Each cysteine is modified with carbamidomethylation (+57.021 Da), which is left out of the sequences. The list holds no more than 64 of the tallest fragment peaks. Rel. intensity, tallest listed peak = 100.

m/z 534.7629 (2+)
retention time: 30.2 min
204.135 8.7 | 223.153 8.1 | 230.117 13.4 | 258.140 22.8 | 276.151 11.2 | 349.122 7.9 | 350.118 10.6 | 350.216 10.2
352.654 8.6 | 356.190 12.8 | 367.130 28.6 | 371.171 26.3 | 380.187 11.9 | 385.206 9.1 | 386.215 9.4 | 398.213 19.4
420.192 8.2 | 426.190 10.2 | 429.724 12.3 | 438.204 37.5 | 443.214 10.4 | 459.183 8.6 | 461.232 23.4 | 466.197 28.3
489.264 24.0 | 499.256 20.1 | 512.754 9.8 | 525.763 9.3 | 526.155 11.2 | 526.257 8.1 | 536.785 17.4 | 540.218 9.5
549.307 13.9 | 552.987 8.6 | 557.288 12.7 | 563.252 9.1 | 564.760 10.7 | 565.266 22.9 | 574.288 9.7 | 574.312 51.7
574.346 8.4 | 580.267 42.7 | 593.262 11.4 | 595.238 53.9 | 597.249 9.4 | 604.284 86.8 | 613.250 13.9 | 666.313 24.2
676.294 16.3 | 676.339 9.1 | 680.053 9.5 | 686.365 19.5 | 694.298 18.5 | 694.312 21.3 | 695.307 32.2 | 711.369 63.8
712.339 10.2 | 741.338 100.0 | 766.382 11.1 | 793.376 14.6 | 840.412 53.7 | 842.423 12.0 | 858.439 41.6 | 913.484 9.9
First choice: DLVHDNVEK
Estimated confidence: almost certain, 99%
Also possible: n/a
Formula: C45H73N13O17
Calculated monoisotopic mass: 1067.5247 Da
Precursor error: -12.6 ppm
Observed mass: 1067.511 Da
Peak labels: 276.151 [y2], 489.264 [y4], 604.284 [y5], 741.338 [y6], 371.171 [y6 2+], 840.412 [y7], 580.267 [b5], 694.312 [b6], 793.376 [b7], 258.140 [y2-H2O], 676.294 [b6-H2O], 666.313 [a6], 525.763 [p-H2O 2+], 526.257 [p-NH3 2+], 350.216 [LVH internal], 367.130 [HDN internal], 466.197 [VHDN internal]

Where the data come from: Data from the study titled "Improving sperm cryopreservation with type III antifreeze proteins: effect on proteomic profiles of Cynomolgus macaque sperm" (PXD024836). Proteins were digested with trypsin. The instrument was timsTOF Pro.